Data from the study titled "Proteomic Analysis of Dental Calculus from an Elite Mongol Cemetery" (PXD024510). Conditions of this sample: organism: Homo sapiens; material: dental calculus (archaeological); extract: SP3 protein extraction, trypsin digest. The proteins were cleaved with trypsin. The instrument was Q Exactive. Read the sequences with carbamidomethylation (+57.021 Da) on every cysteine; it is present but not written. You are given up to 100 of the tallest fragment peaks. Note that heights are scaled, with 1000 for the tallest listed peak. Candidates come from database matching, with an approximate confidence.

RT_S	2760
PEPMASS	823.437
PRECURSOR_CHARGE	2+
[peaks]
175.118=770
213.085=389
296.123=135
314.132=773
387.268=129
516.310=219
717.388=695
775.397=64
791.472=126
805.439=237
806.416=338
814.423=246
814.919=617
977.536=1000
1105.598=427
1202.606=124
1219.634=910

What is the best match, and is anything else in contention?
1. PDTLNQGEFKELVR (0.90)

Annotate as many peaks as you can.
175.118 [y1+]; 213.085 [b2+]; 296.123 [b3-H2O+]; 314.132 [b3+]; 387.268 [y3+]; 516.310 [y4+]; 717.388 [y12++]; 791.472 [y6+]; 814.423 [precursor-H2O++]; 814.919 [precursor-NH3++]; 977.536 [y8+]; 1105.598 [y9+]; 1202.606 [y10-NH3+]; 1219.634 [y10+]

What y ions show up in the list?
y1, y3, y4, y6, y8, y9, y10 and y12.